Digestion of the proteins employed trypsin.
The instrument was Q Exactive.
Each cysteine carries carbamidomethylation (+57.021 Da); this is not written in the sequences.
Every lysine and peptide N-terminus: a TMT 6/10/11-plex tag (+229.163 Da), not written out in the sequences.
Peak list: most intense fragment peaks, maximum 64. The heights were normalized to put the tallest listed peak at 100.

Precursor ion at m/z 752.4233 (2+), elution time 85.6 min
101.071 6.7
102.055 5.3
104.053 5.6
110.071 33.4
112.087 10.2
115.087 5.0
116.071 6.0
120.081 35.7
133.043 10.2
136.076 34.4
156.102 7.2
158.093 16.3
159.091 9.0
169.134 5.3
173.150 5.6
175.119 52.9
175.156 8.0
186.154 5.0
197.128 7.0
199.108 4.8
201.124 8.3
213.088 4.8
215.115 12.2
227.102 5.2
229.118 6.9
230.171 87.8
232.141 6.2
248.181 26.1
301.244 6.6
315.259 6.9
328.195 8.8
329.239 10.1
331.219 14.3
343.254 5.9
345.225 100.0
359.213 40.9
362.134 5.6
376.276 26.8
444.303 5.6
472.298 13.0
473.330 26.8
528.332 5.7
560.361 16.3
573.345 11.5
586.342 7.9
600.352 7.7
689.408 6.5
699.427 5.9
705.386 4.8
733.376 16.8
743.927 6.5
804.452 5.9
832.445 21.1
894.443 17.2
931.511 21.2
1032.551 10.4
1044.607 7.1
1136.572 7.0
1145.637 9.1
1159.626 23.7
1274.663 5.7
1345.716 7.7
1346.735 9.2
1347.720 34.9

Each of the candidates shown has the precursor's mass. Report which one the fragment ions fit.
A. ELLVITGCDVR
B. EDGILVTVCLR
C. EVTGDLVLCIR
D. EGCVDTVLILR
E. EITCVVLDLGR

Best fit: E

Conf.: firm
What each peak is: 102.055 imm(E), 112.087 imm(R-NH3), 133.043 imm(C(cam)), 158.093 y1-NH3, 175.119 y1, 201.124 internal-LD-CO, 215.115 y2-NH3, 229.118 internal-LD, 230.171 intact tag, 232.141 y2, 328.195 y3-NH3, 331.219 a1, 345.225 y3, 359.213 b1, 444.303 a2, 472.298 b2, 573.345 b3, 705.386 a4, 733.376 b4, 804.452 a5, 832.445 b5, 931.511 b6, 1032.551 y9, 1044.607 b7, 1145.637 y10, 1159.626 b8